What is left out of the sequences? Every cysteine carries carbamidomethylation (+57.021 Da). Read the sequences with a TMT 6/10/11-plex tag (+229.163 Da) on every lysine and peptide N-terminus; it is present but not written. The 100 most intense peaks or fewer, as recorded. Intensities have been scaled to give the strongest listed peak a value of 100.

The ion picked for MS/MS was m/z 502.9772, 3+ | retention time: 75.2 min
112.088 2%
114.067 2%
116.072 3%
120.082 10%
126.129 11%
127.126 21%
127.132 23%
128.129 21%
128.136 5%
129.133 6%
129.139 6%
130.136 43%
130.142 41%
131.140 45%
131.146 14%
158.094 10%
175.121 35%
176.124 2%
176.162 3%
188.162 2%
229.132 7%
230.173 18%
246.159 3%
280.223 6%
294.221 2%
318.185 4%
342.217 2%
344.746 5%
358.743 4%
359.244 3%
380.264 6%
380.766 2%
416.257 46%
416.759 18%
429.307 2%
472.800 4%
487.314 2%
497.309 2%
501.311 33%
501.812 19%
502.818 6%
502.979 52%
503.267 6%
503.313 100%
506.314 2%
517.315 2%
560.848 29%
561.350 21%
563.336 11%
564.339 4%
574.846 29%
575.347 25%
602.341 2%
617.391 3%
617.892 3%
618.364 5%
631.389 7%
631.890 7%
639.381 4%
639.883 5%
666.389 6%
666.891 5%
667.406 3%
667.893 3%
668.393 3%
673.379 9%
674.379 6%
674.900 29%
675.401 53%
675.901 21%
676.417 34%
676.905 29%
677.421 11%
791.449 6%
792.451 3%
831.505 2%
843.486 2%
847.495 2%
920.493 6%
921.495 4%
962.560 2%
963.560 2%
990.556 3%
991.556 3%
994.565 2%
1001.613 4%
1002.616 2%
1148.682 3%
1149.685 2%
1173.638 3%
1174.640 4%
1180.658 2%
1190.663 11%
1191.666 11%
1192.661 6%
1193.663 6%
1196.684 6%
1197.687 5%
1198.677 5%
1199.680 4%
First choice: KEDIGFIAR (confidence 0.99)
PTMs: only the fixed ones
Chemical formula: C63[13C]8H117N15[15N]2O18
Backbone bonds with an ion: 8 of 8
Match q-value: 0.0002
Protein match: PAS modulated sigma54 specific transcriptional regulator, Fis family (Dhaf_2866, B8FXH0)
Precursor neutral mass: 1505.910 Da
Residues the ladder does not order: none
Interpreted peaks: 502.979 p^3+; 416.257 b3^2+; 131.140 reporter ion; 130.136 reporter ion; 130.142 reporter ion; 175.121 y1; 676.417 y6; 501.311 b5^2+; 574.846 b6^2+; 575.347 b6^2+ isotope; 127.132 reporter ion; 127.126 reporter ion; 128.129 reporter ion; 501.812 b5^2+ isotope; 230.173 cleaved tag; 416.759 b3^2+ isotope; 131.146 reporter ion; 677.421 y6 isotope; 563.336 y5; 126.129 reporter ion; 120.082 immonium F; 158.094 y1-NH3; 229.132 y2-NH3; 631.890 b7^2+ isotope; 631.389 b7^2+; 129.139 reporter ion; 791.449 y7; 920.493 y8; 129.133 reporter ion; 128.136 reporter ion; 472.800 b4^2+; 1001.613 b5; 318.185 internal IGF; 921.495 y8 isotope; 358.743 b2^2+; 564.339 y5 isotope; 359.244 b2^2+ isotope; 246.159 y2; 792.451 y7 isotope; 1148.682 b6; 1149.685 b6 isotope; 831.505 b3; 342.217 y3-NH3; 506.314 y4; 112.088 immonium R-NH3; 294.221 b1^2+; 1002.616 b5 isotope; 176.124 y1 isotope

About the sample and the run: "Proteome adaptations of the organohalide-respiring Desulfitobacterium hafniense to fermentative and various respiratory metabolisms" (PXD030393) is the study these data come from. Sample species: Desulfitobacterium hafniense DCB-2. Recorded for this sample: strain: DCB-2; material: cells; extract: OFF-Gel peptide fraction; fraction: 07. Proteolytic enzyme: trypsin. Instrument used: Orbitrap Fusion Lumos. Fragmentation used: HCD.